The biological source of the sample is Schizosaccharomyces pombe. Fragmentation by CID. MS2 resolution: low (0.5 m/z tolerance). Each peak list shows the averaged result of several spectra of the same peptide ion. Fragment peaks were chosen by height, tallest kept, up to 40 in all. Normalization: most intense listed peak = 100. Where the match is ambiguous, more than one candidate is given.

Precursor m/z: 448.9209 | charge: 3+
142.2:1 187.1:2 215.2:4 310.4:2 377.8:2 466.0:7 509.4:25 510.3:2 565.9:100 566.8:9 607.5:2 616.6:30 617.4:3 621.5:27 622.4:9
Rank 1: LTISGEVVNERK (confidence 90%)
Elemental formula: C57H101N17O20
Explained intensity: 74%
Bonds covered: 4 of 11
Protein: Heat shock protein 16 (hsp16, O14368)
Residues: 71-82
Order not fixed by the main ion series: G5-K12
Annotated peaks: 466.0 = y_8++, 509.4 = y_9++, 565.9 = y_10++, 616.6 = y_11++, 215.2 = b_2+, 187.1 = a_2+